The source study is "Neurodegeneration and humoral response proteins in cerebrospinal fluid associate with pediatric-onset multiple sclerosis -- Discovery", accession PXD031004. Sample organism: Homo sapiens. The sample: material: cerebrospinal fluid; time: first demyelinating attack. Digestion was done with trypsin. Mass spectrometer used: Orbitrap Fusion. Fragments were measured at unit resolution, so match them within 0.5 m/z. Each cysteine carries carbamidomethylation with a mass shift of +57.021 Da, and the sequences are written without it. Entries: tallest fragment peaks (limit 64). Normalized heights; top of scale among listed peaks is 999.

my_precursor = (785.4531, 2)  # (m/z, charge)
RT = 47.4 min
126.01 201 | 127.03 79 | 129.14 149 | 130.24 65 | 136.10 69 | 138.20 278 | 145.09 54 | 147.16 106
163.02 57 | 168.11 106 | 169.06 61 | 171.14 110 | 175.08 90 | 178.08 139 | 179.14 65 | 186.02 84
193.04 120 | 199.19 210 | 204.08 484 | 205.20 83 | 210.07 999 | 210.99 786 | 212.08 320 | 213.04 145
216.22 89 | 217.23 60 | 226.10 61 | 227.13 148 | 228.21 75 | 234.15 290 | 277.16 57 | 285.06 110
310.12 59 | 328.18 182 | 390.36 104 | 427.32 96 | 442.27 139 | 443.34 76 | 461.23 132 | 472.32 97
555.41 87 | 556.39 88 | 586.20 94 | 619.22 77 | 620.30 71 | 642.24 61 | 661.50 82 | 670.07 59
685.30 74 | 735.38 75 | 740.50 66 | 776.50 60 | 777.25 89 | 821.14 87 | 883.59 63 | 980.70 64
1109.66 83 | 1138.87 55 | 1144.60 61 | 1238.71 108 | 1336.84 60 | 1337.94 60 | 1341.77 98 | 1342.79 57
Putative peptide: GILALRDVAAEAGVSK
Conf.: near certain
Lower-ranked matches: none
Matched intensity: 18% | Bond coverage: 7 of 15 | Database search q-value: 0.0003 | Protein match: Cartilage acidic protein 1 (CRTAC1, Q9NQ79) | Position in protein: 221-236 | Organism: Homo sapiens | Neutral mass: 1568.892 Da | Order not fixed by the main ion series: G1-I2, L3-A9, G13-V14
Peak assignments: 234.15 y2, 129.14 y1-H2O, 461.23 y5, 171.14 b2, 147.16 y1, 390.36 y4, 216.22 y2-H2O, 555.41 b11(2+), 1109.66 b11, 661.50 y7, 980.70 b10, 1337.94 b14 iso1, 1336.84 b14, 776.50 precursor-H2O(2+)